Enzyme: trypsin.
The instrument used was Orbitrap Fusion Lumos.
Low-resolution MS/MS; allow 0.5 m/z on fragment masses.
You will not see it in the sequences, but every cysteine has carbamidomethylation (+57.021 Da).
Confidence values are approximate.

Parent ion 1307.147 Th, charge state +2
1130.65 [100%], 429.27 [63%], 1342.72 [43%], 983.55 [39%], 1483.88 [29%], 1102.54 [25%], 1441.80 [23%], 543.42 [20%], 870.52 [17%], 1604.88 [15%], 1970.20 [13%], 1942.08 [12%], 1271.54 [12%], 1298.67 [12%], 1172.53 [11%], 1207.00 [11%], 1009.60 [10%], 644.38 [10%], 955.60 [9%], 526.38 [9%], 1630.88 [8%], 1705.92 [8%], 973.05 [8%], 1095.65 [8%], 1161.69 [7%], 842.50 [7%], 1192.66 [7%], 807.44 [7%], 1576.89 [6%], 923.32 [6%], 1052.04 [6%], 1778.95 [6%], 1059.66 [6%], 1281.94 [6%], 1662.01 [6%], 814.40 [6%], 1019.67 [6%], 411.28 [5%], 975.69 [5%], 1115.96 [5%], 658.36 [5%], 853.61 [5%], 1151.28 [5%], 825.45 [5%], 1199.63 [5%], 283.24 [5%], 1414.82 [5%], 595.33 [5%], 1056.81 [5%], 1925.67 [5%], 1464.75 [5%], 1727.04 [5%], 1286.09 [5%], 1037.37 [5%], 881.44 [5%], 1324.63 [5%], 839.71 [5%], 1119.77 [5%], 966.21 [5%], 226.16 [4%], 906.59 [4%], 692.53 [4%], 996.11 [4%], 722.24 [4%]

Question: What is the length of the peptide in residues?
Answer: 24 residues long.

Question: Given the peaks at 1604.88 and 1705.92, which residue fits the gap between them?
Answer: Difference 101.04, in line with threonine (T) (residue mass 101.05).

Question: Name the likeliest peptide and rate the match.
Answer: AEADRDVLLFPDVYTTYTNPGAGK
Reliability: almost certain, 99%

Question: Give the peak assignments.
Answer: 1130.65 b10, 429.27 y5, 1342.72 b12, 983.55 b9, 1483.88 y14, 1102.54 a10, 1441.80 b13, 543.42 y6 or b5, 870.52 b8, 1604.88 b14, 1970.20 b17, 1942.08 a17, 1271.54 y12 or y23++, 1172.53 y11, 1207.00 y22++, 1009.60 y10, 644.38 y7, 955.60 a9, 526.38 y6-NH3 or b5-NH3, 1630.88 y15, 1705.92 b15, 842.50 a8, 807.44 y8, 1576.89 a14, 1778.95 a16, 411.28 y5-H2O, 658.36 b6, 1199.63 a11, 1727.04 y16-NH3, 1324.63 b12-H2O

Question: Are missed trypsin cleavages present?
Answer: Uncut after R5; total 1.

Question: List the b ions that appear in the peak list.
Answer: b6, b8, b9, b10, b12, b13, b14, b15 and b17.

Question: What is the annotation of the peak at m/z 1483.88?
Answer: Identity of m/z 1483.88: y14 - the last 14 residues (PDVYTTYTNPGAGK), charge 1+.

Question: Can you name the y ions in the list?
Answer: y5, y7, y8, y10, y11, y14, y15 and y22.